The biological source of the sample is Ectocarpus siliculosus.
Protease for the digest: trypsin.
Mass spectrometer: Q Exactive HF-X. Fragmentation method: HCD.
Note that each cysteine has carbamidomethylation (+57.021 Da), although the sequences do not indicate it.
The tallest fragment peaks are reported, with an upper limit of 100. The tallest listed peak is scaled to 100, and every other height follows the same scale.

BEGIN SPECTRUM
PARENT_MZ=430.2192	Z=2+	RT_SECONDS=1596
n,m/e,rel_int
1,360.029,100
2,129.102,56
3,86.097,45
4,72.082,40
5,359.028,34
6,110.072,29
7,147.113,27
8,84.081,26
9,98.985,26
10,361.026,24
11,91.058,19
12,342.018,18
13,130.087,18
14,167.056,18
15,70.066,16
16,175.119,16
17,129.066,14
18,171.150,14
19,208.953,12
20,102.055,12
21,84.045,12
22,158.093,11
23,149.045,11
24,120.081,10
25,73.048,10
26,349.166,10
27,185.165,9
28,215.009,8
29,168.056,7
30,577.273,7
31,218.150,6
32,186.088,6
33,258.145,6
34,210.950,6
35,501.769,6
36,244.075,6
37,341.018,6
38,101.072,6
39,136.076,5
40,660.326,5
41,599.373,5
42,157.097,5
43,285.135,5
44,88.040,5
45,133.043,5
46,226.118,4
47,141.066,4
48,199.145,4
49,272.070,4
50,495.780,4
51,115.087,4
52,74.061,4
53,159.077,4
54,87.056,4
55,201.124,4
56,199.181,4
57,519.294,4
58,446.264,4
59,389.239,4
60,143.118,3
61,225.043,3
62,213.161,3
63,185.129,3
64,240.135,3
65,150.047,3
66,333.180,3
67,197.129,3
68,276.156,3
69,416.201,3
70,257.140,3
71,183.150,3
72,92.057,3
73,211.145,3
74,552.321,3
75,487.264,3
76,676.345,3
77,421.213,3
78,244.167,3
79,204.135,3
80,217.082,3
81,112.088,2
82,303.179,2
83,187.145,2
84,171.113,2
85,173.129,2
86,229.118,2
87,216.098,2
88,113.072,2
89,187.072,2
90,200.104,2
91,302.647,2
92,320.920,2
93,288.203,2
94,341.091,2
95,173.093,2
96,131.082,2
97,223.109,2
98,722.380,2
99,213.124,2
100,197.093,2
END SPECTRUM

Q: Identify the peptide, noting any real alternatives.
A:
  HFELGEK, 98%

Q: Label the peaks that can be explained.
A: E-H2O immonium = 84.045 | K-NH3 immonium = 84.081 | L/I immonium = 86.097 | E immonium = 102.055 | H immonium = 110.072 | F immonium = 120.081 | y1-H2O = 129.102 | y1-NH3 = 130.087 | y1 = 147.113 | a2 = 257.140 | y2-H2O = 258.145 | y2 = 276.156 | b2 = 285.135 | y3 = 333.180 | parent-H2O++ = 421.213 | y4 = 446.264 | y6 = 722.380

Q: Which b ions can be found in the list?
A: b2.